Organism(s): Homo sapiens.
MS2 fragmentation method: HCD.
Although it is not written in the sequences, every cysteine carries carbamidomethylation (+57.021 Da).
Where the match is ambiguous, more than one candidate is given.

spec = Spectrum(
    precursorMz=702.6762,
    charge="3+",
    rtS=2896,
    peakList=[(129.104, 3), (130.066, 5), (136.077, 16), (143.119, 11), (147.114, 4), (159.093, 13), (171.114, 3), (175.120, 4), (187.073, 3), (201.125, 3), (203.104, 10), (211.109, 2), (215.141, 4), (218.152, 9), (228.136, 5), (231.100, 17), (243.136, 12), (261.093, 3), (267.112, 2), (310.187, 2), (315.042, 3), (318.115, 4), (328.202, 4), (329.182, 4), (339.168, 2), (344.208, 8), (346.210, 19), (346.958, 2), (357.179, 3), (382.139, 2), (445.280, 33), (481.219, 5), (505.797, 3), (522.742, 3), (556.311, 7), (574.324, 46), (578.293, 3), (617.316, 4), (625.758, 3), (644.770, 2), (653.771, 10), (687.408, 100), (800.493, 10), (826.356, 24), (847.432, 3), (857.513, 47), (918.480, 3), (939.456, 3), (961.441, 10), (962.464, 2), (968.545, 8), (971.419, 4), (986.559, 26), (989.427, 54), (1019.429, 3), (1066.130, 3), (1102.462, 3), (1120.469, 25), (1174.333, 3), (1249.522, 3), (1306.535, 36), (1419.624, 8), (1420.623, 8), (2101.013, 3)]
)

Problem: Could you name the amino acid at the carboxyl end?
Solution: K, lysine.

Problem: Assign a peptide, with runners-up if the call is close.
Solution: TELTHEDYMEGILEVQAK [99%]

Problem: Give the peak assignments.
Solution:
y1+ 147.114
y2+ 218.152
y3+ 346.210
y4+ 445.280
y5+ 574.324
y6+ 687.408
y6++ 344.208
y7+ 800.493
y8+ 857.513
y9+ 986.559
b2+ 231.100
b7+ 826.356
b8+ 989.427
b9+ 1120.469
b10+ 1249.522
b11+ 1306.535
b11++ 653.771
b12+ 1419.624
y1-H2O+ 129.104
y2-NH3+ 201.125
y3-H2O+ 328.202
y3-NH3+ 329.182
y5-H2O+ 556.311
y9-H2O+ 968.545
b8-H2O+ 971.419
b9-H2O+ 1102.462
b11-H2O++ 644.770
a2+ 203.104
int. GI-CO 143.119
int. GI 171.114
int. EG 187.073
int. LT 215.141
int. VQ 228.136
int. EL 243.136
int. ME 261.093
int. HE 267.112
int. MEG 318.115
int. EVQ-H2O 339.168
int. EVQ 357.179
int. HED 382.139
immonium Y 136.077
b12+ isotope 1420.623

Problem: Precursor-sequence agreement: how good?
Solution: The deviation from the calculated m/z of 702.6735 is +3.8 ppm.